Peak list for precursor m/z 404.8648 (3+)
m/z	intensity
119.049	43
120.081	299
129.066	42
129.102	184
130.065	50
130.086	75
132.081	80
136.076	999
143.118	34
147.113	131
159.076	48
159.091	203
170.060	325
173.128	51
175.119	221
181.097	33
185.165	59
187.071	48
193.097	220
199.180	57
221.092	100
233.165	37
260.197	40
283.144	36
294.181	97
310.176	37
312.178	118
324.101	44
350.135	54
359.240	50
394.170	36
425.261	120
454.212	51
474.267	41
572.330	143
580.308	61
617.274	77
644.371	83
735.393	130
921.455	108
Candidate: AGYGEYFIHR
Confidence: 99%
Also possible: none
Modified residues: none
Precursor error: +0.2 ppm
Matched intensity: 57%
Residues whose order the peaks leave open: A1-G2, G4-E5
Annotation: y1 = 175.119, y2 = 312.178, y3 = 425.261, y4 = 572.330, y5 = 735.393, y7 = 921.455, b2 = 129.066, internal GE-28 = 159.076, internal GE = 187.071, internal GY-28 = 193.097, internal GY = 221.092, internal YGE = 350.135, immonium F = 120.081, immonium Y = 136.076

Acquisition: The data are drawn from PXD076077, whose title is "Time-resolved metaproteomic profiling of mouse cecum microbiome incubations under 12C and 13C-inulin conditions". The proteins had been digested by trypsin. The mass spectrometer used was Orbitrap Fusion, with HCD as the fragmentation method.